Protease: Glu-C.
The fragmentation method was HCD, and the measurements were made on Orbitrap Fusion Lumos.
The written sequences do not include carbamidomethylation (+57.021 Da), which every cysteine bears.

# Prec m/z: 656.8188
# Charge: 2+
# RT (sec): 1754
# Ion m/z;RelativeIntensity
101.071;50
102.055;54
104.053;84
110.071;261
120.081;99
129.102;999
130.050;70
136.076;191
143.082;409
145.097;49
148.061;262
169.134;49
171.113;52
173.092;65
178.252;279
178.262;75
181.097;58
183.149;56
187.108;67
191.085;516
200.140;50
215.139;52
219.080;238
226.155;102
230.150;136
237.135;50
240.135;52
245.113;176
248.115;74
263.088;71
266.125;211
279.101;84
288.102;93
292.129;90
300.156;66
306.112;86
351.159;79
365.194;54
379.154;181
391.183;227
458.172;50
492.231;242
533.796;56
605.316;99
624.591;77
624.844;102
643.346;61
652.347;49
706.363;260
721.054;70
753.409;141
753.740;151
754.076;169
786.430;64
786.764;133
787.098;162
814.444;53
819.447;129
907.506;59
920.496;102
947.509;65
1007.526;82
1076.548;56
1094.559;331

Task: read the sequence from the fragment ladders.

The precursor has m/z 656.8188 and charge 2+, which gives a neutral mass of 1311.623 Da.

y series | from C-terminus | start H2O + H+ (19.018):
y1 148.061: +129.043 = E
y2 263.088: +115.027 = D
y3 391.183: +128.095 = K
y4 492.231: +101.048 = T
y5 605.316: +113.085 = L/I
y6 706.363: +101.047 = T
y7 819.447: +113.084 = L/I
y8 920.496: +101.049 = T
y9 1007.526: +87.030 = S
y10 1094.559: +87.033 = S
What is left from the last y ion to MH+: 218.07 = a gap (could be A + M(+15.99), or M + S, in either order)

b ladder (N-terminus first), start = proton (1.007):
b2 219.080: +218.073 = a gap (could be A + M(+15.99), or M + S, in either order)
b3 306.112: +87.032 = S

The steps fix (218.073 Da)SSTLTLTKDE, where a mass stands for residues that they leave open. Leu and Ile weigh the same, so both are written L.

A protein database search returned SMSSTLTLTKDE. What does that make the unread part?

SM weighs 218.073, for the gap of 218.073.
Peptide mass: 1311.623 Da (calculated).

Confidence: 0.99
Peak labels: imm(E) (102.055); imm(M) (104.053); y1-H2O (130.050); y1 (148.061); a2 (191.085); b2 (219.080); y2 (263.088); b3-H2O (288.102); b3 (306.112); y3 (391.183); y4 (492.231); y5 (605.316); y6 (706.363); y7 (819.447); y8 (920.496); y9 (1007.526); y10-H2O (1076.548); y10 (1094.559)